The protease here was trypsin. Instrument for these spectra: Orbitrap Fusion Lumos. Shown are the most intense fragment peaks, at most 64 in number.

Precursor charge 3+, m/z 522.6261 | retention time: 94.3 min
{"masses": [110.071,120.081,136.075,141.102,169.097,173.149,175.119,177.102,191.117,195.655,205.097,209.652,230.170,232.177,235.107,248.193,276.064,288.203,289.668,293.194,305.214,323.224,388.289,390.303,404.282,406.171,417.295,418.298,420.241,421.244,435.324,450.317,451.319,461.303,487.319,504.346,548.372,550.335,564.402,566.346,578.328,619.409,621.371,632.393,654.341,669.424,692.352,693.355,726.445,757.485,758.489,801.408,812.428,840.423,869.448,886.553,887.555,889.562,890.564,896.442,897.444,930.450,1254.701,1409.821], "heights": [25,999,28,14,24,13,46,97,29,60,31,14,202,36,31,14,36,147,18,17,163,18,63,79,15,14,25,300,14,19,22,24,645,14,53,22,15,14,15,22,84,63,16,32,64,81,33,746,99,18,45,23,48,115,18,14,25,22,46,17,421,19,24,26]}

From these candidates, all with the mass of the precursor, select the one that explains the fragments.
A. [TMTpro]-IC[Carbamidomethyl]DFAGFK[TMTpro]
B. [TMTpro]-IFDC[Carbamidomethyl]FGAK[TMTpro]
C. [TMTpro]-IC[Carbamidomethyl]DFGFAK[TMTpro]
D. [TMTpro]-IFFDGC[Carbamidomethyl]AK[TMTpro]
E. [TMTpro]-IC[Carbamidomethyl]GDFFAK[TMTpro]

Option: C; peptide: [TMTpro]-IC[Carbamidomethyl]DFGFAK[TMTpro]. Matching b and y ions: 6 for A, 4 for B, 8 for C, 2 for D and 5 for E.

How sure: good, 95%
Fragment annotation: 120.081 is imm. F | 693.355 is b3 | 451.319 is y1 | 897.444 is b5 | 418.298 is b1 | 305.214 is tag ion | 840.423 is b4 | 726.445 is y4 | 177.102 is int. FG-CO | 578.328 is b2 | 669.424 is y3 | 390.303 is a1 | 812.428 is a4 | 276.064 is int. C[Carbamidomethyl]D | 205.097 is int. FG | 504.346 is y2-H2O | 869.448 is a5 | 550.335 is a2